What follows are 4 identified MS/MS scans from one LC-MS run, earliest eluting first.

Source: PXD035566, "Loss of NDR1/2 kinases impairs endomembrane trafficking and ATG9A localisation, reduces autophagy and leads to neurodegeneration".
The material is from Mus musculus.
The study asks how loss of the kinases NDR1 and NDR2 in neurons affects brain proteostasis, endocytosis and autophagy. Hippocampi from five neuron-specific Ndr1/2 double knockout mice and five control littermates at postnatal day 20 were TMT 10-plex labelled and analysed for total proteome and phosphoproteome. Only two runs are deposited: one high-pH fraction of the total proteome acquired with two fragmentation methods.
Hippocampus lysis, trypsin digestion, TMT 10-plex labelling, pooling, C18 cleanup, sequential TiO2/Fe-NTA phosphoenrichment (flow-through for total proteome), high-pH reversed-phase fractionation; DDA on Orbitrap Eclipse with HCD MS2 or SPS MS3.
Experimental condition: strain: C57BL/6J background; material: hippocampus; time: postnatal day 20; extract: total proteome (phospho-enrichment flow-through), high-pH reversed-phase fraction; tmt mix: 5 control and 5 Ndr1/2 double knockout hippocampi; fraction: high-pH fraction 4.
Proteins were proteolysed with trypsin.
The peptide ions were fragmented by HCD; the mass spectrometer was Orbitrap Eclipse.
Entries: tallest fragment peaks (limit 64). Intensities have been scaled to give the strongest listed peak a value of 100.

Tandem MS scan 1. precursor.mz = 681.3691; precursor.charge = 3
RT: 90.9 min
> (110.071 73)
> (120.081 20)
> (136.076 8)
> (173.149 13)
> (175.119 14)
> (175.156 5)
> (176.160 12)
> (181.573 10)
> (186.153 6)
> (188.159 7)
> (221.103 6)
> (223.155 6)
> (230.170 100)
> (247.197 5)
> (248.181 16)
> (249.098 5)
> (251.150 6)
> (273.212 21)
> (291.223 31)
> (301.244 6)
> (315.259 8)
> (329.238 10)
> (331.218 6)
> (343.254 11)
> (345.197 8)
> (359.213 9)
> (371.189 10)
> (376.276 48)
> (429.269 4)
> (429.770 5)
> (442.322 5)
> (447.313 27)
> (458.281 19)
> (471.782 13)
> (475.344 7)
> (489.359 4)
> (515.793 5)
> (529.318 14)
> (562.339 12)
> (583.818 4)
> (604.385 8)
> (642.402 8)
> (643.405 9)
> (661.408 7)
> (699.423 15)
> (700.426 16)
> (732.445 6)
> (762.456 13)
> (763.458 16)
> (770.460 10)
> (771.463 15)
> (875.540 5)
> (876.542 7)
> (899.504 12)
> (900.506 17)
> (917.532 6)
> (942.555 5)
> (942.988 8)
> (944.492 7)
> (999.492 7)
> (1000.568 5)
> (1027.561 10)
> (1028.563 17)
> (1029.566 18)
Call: [+229.1629]-EIGSERDFFQEVK[+229.1629], 90%
Monoisotopic mass: 2041.0886 Da | Bond coverage: 6 of 12 | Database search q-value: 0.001
Assigned peaks:
120.081 immonium F
230.170 tag ion
331.218 a1
359.213 b1
376.276 y1
475.344 y2
529.318 b3
604.385 y3
732.445 y4
999.492 b7-NH3
Probably mixed in: [+229.1629]-LDALGAEQHLTVDAK[+229.1629]/3 at m/z 680.39, with y2 447.313, b2 458.281, y3 562.339, b4 642.402, y4 661.408, b5 699.423, y5 762.456, b6 770.460, y6 875.540, b7 899.504, b8 1027.561

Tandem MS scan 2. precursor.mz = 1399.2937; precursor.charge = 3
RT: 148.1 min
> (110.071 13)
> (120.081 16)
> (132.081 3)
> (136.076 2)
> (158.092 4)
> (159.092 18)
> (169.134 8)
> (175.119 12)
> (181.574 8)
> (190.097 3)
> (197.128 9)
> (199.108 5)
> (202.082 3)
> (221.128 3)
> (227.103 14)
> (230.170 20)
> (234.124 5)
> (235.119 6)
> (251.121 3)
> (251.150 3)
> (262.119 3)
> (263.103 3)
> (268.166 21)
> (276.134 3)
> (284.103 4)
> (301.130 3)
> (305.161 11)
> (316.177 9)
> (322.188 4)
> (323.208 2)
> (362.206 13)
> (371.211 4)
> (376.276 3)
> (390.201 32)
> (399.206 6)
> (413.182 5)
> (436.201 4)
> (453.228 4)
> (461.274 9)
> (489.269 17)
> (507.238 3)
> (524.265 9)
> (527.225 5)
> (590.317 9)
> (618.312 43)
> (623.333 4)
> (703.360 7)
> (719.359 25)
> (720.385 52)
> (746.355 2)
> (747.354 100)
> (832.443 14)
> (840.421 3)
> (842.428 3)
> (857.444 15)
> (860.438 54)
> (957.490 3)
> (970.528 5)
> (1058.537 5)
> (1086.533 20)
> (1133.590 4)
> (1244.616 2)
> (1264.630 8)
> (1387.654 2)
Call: [+229.1629]-C[+57.0215]VEELPEWNFDGSSTFQSEGSNSDMYLHPVAMFR, 99%
Monoisotopic mass: 4194.8601 Da | Bond coverage: 17 of 33 | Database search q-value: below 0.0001
Assigned peaks:
110.071 immonium H
120.081 immonium F
136.076 immonium Y
158.092 y1-NH3
159.092 immonium W
169.134 int. PV-CO
175.119 y1
197.128 int. PV
199.108 int. PE-CO
202.082 int. SN
227.103 int. PE
230.170 tag ion
234.124 int. NF-CO
235.119 int. HP
251.150 int. LH
262.119 int. NF
263.103 int. FD
268.166 int. PVA
276.134 int. FQ
301.130 int. WN
305.161 y2-NH3
322.188 y2
362.206 a1
390.201 b1
399.206 int. PVAM
413.182 int. PEW
436.201 y3-NH3
453.228 y3
461.274 a2
489.269 b2
507.238 y4-NH3
524.265 y4
527.225 int. PEWN
590.317 a3
618.312 b3
623.333 y5
703.360 y6-NH3
719.359 a4
720.385 y6
747.354 b4
832.443 a5
840.421 y7-NH3
842.428 b5-H2O
857.444 y7
860.438 b5
957.490 b6
970.528 y8
1058.537 a7
1086.533 b7
1133.590 y9
1264.630 y10

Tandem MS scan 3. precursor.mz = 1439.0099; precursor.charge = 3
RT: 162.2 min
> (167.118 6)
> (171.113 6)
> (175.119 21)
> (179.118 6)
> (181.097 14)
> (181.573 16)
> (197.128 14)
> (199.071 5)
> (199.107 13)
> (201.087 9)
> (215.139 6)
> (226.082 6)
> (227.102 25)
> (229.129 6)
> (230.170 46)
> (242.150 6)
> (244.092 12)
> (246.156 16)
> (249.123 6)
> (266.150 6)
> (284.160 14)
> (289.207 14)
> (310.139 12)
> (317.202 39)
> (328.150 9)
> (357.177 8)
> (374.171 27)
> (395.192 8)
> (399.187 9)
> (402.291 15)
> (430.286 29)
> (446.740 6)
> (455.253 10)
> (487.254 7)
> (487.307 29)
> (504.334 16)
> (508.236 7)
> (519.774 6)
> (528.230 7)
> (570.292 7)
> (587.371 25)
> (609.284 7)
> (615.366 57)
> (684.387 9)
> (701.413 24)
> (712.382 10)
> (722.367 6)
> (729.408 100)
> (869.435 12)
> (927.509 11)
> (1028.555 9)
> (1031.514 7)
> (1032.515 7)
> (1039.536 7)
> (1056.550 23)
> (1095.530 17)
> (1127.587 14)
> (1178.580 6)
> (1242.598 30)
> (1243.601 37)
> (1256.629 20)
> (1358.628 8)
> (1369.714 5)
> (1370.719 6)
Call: [+229.1629]-SLGQNPTEAELQDM[+15.9949]INEVDADGNGTIDFPEFLTMMAR, 99%
Monoisotopic mass: 4313.9969 Da | Bond coverage: 18 of 36 | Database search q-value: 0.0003
Assigned peaks:
171.113 int. LG
175.119 y1
181.097 int. PT-H2O
197.128 int. TI-H2O
199.107 int. PT
201.087 int. EA
215.139 int. TI
227.102 int. PE
229.129 y2-NH3
230.170 tag ion
242.150 int. LQ
244.092 int. QD
246.156 y2
289.207 a1
310.139 int. PTE-H2O
317.202 b1
328.150 int. PTE
357.177 int. LQD
374.171 int. FPE
399.187 int. PTEA
402.291 a2
430.286 b2
487.254 int. PEFL
487.307 b3
508.236 y4
528.230 int. PTEAE
587.371 a4
609.284 y5
615.366 b4
701.413 a5
712.382 b5-NH3
722.367 y6
729.408 b5
869.435 y7
927.509 b7
1028.555 a8
1056.550 b8
1095.530 y9
1127.587 b9
1242.598 y10
1243.601 y10 iso1
1256.629 b10
1369.714 b11
1370.719 b11 iso1

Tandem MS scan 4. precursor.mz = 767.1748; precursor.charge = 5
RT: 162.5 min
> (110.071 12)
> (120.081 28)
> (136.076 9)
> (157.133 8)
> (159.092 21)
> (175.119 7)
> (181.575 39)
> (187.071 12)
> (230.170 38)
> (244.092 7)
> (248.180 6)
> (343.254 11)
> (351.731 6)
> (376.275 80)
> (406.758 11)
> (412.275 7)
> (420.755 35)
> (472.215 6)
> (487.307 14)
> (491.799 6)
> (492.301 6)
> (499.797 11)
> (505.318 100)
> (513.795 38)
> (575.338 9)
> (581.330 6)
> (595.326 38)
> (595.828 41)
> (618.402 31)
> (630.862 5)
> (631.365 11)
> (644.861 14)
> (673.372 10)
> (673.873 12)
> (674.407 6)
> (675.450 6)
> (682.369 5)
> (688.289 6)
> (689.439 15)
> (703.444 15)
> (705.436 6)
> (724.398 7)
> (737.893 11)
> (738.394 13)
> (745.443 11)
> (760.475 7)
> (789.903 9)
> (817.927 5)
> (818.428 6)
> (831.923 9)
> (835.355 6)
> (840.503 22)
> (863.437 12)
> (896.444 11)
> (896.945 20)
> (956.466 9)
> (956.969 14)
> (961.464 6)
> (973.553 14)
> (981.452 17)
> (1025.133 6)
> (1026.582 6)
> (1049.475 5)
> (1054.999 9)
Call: [+229.1629]-RAFVHWYVGEGMEEGEFSEAREDMAALEK[+229.1629], 99%
Monoisotopic mass: 3830.8438 Da | Bond coverage: 17 of 28 | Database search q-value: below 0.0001
Assigned peaks:
110.071 immonium H
120.081 immonium F
136.076 immonium Y
159.092 immonium W
187.071 int. GE
230.170 tag ion
244.092 int. GEG
376.275 y1
420.755 b5^2+
472.215 int. ARED
487.307 y2-H2O
505.318 y2
513.795 b6^2+
595.326 b7^2+
595.828 b7^2+ iso1
618.402 y3
644.861 b8^2+
673.372 b9^2+
673.873 b9^2+ iso1
675.450 a4
689.439 y4
703.444 b4
737.893 b10^2+
738.394 b10^2+ iso1
760.475 y5
789.903 y12^2+
831.923 b12^2+
840.503 b5
863.437 y13^2+
896.444 b13^2+
896.945 b13^2+ iso1
956.466 y15^2+
956.969 y15^2+ iso1
1026.582 b6